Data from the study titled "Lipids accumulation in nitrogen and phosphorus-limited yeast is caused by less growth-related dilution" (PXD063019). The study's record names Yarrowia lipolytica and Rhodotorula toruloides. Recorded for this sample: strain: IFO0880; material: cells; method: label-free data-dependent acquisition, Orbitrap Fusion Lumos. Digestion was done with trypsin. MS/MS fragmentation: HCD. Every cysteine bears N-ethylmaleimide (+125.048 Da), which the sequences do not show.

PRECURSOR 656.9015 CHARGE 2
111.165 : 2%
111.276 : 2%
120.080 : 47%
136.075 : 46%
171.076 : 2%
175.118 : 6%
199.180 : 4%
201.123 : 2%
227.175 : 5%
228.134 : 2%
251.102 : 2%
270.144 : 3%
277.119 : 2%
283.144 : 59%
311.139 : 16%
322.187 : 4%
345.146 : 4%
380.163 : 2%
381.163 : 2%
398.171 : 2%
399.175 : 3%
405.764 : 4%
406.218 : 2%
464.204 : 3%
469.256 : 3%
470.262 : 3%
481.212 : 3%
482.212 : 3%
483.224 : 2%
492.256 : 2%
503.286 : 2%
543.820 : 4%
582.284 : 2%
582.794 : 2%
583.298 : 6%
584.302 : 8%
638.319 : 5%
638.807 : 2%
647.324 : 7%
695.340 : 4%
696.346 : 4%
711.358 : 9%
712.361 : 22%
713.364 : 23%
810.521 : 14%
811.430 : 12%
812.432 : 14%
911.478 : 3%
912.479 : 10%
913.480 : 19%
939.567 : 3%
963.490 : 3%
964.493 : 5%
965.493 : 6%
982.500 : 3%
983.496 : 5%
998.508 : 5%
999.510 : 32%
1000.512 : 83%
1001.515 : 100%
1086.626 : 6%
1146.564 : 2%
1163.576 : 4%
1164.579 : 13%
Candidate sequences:
#1 LLFEPLLSRPK, probability 85%
#2 other, probability 15%
Modified residues: none
Molecular formula: C63H105N15O15
Calculated monoisotopic mass: 1311.7915 Da
Mass error: -2.3 ppm
Share of listed intensity explained: 13%
Bonds covered: 3 of 10
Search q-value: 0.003
Ions assigned: 120.080 -> immonium F, 810.521 -> y7, 1086.626 -> y9, 227.175 -> b2, 543.820 -> y9++, 199.180 -> a2, 405.764 -> y7++, 939.567 -> y8, 503.286 -> b4